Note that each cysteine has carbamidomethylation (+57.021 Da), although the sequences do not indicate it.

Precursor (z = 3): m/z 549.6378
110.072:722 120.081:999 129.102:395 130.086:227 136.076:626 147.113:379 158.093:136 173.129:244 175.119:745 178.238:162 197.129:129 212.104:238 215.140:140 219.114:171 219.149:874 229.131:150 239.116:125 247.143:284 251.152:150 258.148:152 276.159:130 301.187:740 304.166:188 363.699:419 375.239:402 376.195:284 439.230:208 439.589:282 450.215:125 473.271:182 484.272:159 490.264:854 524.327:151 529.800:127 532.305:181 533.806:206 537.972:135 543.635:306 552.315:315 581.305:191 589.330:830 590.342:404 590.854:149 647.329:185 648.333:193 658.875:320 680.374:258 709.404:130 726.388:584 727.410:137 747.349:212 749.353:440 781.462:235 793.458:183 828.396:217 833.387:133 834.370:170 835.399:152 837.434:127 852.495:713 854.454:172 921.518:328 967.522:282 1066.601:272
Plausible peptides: {"GTATHLVLQHVDLSR": "almost certain, 99%"}
Calculated mass: 1645.8900 Da
Matched intensity: 45%
Bonds covered: 11 of 14
Measured neutral mass: 1645.892 Da
Residues the ladder does not order: G1-A3, L13-S14
Labelled peaks: 110.072 = imm(H); 158.093 = y1-NH3; 175.119 = y1; 212.104 = b3-H2O; 239.116 = int(TH); 251.152 = int(HL); 363.699 = y6++; 375.239 = y3; 450.215 = b5-H2O; 473.271 = y12+++; 484.272 = y8++; 490.264 = y4; 533.806 = y9++; 543.635 = precursor-H2O+++; 581.305 = b6; 589.330 = y5; 590.342 = y10++; 658.875 = y11++; 680.374 = b7; 709.404 = y12++; 726.388 = y6; 793.458 = b8; 854.454 = y7; 921.518 = b9; 967.522 = y8; 1066.601 = y9

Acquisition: The sample analysed here came from Moorella thermoacetica ATCC 39073. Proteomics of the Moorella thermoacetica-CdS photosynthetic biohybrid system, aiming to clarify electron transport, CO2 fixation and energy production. The sample: strain: ATCC 39073. Digestion of the proteins employed trypsin. Instrument and fragmentation method: Orbitrap Fusion Lumos, HCD.